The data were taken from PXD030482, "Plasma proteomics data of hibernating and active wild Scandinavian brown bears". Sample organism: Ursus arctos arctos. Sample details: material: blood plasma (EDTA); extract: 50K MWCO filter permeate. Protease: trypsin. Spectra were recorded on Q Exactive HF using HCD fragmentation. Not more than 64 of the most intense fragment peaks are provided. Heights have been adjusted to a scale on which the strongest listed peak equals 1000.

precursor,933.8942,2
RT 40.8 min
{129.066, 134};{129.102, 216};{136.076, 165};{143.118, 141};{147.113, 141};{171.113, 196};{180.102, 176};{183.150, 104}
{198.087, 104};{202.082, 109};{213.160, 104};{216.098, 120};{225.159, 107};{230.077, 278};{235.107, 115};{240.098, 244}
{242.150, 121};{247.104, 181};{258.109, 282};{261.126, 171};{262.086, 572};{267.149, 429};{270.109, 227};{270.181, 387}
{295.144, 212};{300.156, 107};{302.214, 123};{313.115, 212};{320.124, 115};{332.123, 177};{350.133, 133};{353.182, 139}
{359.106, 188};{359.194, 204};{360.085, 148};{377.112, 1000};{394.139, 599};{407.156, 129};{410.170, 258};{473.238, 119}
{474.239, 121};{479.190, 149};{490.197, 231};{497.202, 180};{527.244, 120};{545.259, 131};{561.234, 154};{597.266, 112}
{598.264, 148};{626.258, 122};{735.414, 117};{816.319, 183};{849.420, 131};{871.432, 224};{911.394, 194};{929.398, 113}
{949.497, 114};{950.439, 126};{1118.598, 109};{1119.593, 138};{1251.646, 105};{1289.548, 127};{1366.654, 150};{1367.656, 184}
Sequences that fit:
- FFDSFGDLSSADAIM(ox)NN [almost certain]
Modifications: oxidation on M15
Precursor error: -2.1 ppm
Bond coverage: 7 of 16
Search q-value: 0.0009
Measured neutral mass: 1865.774 Da
Specificity: one end was not made by the enzyme
Peak identities:
377.112	y3-NH3
394.139	y3
267.149	a2
258.109	internal ADA
230.077	y2-NH3
410.170	b3
490.197	y4-NH3
295.144	b2
359.194	internal LSSA
911.394	b8-H2O
816.319	b7
247.104	y2
497.202	b4
332.123	internal FDS-H2O
561.234	y5-NH3
479.190	b4-H2O
350.133	internal FDS
407.156	internal DSFG
626.258	b5-H2O
320.124	internal FGD
929.398	b8
300.156	internal DAI